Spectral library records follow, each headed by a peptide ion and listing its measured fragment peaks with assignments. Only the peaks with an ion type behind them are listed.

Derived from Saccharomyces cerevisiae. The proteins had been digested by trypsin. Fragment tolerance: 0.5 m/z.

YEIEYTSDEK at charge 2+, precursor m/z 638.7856
mz:258.2 ab:6 <y(2)-18>
mz:265.2 ab:66 <a(2)>
mz:276.2 ab:9 <y(2)>
mz:293.2 ab:100 <b(2)>
mz:391.2 ab:11 <y(3)>
mz:392.2 ab:3 <y(3) iso1>
mz:406.2 ab:26 <b(3)>
mz:407.2 ab:5 <b(3) iso1>
mz:460.2 ab:3 <y(4)-18>
mz:478.3 ab:28 <y(4)>
mz:479.3 ab:5 <y(4) iso1>
mz:492.8 ab:10 <y(8)^2+>
mz:507.3 ab:9 <a(4)>
mz:535.3 ab:21 <b(4)>
mz:536.3 ab:5 <b(4) iso1>
mz:561.3 ab:4 <y(5)-18>
mz:579.3 ab:48 <y(5)>
mz:580.3 ab:14 <y(5) iso1>
mz:629.8 ab:5 <p-18^2+>
mz:670.3 ab:4 <a(5)>
mz:698.3 ab:4 <b(5)>
mz:724.4 ab:6 <y(6)-18>
mz:742.4 ab:92 <y(6)>
mz:853.4 ab:13 <y(7)-18>
mz:871.4 ab:89 <y(7)>
mz:872.4 ab:42 <y(7) iso1>
mz:966.5 ab:4 <y(8)-18>
mz:984.5 ab:89 <y(8)>
mz:985.5 ab:55 <y(8) iso1>
mz:1001.4 ab:2 <b(8)>
mz:1095.5 ab:3 <y(9)-18>
mz:1113.5 ab:16 <y(9)>
mz:1114.5 ab:9 <y(9) iso1>
Conf.: 90%